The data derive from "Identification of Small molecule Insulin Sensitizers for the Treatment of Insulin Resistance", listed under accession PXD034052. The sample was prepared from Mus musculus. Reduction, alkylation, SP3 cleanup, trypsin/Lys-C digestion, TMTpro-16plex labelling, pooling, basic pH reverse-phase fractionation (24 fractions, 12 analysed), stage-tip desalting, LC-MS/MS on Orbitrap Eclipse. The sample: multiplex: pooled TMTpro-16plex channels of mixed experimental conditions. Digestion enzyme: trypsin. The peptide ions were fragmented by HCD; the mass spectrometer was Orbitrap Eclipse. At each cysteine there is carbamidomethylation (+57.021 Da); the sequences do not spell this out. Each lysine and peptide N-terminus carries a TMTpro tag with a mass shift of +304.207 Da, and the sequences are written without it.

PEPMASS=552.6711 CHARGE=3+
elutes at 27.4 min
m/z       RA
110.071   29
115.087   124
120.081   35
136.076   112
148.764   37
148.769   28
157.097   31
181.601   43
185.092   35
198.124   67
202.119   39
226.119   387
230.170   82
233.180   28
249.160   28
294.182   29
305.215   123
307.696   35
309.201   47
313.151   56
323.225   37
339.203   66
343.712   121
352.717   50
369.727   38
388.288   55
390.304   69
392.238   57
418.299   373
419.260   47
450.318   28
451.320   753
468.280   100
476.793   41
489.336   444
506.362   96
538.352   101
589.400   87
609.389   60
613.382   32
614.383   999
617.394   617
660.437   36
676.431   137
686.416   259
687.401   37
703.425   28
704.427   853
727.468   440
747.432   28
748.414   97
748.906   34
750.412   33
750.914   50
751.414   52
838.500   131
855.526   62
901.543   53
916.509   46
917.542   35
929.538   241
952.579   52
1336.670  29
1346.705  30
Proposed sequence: LAQSPQLYK (almost certain, 99%)
PTMs: only the fixed ones
Chemical formula: C64[13C]14H128N14[15N]4O20
Calculated mass: 1654.9903 Da
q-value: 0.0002
Species: Mus musculus
Observed mass: 1654.991 Da
Specificity: one end was not made by the enzyme
Order not fixed by the main ion series: none
Annotation: 136.076 is immonium Y; 157.097 is int. SP-CO; 185.092 is int. SP; 198.124 is int. PQ-CO; 226.119 is int. PQ; 305.215 is cleaved tag; 307.696 is y2 2+; 313.151 is int. QSP; 339.203 is int. PQL; 390.304 is a1; 418.299 is b1; 451.320 is y1; 468.280 is y5-NH3 2+; 476.793 is y5 2+; 489.336 is b2; 589.400 is a3; 614.383 is y2; 617.394 is b3; 676.431 is a4; 686.416 is b4-H2O; 687.401 is b4-NH3; 704.427 is b4; 727.468 is y3; 838.500 is y4-NH3; 855.526 is y4; 901.543 is a6; 929.538 is b6; 952.579 is y5